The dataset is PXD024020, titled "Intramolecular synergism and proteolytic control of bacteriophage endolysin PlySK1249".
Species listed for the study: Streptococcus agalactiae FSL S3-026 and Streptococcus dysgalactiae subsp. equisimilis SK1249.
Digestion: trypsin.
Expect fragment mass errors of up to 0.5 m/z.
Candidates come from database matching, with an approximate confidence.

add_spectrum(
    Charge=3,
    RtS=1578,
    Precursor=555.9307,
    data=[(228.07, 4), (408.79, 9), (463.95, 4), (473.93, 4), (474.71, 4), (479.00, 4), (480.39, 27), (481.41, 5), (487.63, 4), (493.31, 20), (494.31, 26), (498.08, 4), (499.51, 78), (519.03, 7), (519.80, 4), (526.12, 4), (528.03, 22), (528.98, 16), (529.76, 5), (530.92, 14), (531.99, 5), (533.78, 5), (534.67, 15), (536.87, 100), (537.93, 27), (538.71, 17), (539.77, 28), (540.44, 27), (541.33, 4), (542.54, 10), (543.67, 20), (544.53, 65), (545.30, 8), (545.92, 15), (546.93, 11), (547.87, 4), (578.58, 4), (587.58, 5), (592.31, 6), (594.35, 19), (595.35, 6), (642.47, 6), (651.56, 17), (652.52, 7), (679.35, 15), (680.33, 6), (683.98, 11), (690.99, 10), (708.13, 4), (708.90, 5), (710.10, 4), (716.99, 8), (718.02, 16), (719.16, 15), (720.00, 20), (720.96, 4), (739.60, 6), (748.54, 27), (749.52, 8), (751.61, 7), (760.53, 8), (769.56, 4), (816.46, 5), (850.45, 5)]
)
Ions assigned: y4+ (493.31), y5+ +V (592.31), y6+ +S (679.35), y7+ +H (816.46), y7++ (408.79), y9++ +QQ (536.87), y11++ +ND (651.56), y12++ +H (720.00), y12+++ (480.39), y13++ +G (748.54), y13+++ (499.51), b3+ +GLG (228.07), b8+ (850.45), b9++ +H (494.31), b13++ (716.99), b14++ +S (760.53), b6+ or y10++ (594.35), y6+ M+1 (680.33)
Top candidate: GLGHNDQQHSVMQSK
Match probability: 99%
Runners-up: nothing close
Chemical formula: C67H108N24O24S; Share of listed intensity explained: 45%; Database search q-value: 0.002; Neutral mass: 1664.770 Da; Termini: one end was not made by the enzyme